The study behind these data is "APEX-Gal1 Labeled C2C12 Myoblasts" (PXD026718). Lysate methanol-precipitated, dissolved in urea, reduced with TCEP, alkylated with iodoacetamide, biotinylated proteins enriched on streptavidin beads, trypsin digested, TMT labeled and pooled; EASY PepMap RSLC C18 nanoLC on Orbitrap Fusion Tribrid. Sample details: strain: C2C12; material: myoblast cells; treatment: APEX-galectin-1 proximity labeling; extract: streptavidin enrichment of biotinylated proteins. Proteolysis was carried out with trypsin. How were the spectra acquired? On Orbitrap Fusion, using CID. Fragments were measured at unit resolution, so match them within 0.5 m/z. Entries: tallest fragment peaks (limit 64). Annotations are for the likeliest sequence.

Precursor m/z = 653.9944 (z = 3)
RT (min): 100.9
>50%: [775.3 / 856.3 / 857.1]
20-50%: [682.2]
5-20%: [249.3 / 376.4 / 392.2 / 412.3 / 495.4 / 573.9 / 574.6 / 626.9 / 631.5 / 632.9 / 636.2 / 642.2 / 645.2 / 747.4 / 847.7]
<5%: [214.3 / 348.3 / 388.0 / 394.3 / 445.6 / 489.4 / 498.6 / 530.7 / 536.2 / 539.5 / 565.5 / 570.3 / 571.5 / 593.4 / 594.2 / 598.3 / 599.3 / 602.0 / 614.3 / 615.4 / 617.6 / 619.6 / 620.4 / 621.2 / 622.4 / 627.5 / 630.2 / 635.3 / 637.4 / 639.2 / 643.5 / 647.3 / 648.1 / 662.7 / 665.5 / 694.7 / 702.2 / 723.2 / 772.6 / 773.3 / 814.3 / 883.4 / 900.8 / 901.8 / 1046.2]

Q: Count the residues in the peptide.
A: Peptide length = 14 residues.

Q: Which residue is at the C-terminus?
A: R, arginine.

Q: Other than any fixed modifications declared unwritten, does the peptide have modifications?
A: Yes. Modification list: oxidation on M2 and a TMT 6/10/11-plex tag on K11.

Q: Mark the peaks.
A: 530.7 -> y7^2; 573.9 -> y8^2; 631.5 -> y9^2; 682.2 -> y10^2; 775.3 -> y11^2; 856.3 -> y12^2; 249.3 -> b2; 412.3 -> b3; 598.3 -> b4; 814.3 -> b6; 772.6 -> b11^2; 394.3 -> b3-18; 599.3 -> b4 iso1

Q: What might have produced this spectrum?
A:
1. TM(ox)YWTDSGLDK(tmt)IER, 99%

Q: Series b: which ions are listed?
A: b2, b3, b4, b6 and b11.

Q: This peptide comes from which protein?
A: Nidogen-2 (Nid2, O88322), residues 1227 to 1240; the same sequence is also encoded elsewhere (other genes: 1).